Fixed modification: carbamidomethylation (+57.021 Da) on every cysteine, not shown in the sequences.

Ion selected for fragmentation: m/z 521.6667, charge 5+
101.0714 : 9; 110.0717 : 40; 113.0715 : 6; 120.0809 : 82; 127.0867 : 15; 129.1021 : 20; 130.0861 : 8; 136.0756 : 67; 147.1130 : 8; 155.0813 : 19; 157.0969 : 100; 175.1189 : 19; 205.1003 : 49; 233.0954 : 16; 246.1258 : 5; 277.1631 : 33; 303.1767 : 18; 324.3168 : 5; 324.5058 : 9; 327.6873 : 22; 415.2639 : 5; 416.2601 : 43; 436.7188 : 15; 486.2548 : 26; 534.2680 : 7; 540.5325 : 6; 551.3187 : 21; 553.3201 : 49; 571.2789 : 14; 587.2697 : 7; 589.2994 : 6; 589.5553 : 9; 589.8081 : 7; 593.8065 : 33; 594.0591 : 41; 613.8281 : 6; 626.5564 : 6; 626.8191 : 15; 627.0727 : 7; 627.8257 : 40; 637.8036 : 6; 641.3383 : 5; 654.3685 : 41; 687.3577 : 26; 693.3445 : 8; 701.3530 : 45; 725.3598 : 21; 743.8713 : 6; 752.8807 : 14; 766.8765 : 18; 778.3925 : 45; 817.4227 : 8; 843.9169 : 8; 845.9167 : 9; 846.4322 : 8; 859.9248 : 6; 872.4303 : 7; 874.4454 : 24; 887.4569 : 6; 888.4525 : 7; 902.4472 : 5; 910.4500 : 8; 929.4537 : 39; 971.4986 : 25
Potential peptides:
- TMVDRAEAERDVLFPGYTHLQR (99%)
Molecular formula: C113H178N34O35S | Error: +2.2 ppm | Matched intensity: 49% | Cleavages seen: 10 of 21 | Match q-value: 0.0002 | From protein: Argininosuccinate lyase (ASL, P04424) | Observed mass: 2603.297 Da | Order taken from the database: T1-M2, V3-L13
Peaks accounted for:
Q immonium 101.07
H immonium 110.07
F immonium 120.08
int PG-28 127.09
Y immonium 136.08
int PG 155.08
y1 175.12
a2 205.10
b2 233.10
y4^2 277.16
y2 303.18
y8^3 324.51
y5^2 327.69
y3 416.26
y8^2 486.25
y4 553.32
b10-18^2 571.28
y5 654.37
b13^2 743.87
y6 817.42
y7 874.45
y8 971.50

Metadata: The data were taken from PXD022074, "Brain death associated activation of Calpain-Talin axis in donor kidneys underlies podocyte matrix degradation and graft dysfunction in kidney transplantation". The sample was sourced from Homo sapiens. The sample: run type: fraction series; material: kidney cortex biopsy, pooled; fraction: gel slice 13. Digestion enzyme: trypsin. Note that the instrument was Q Exactive HF.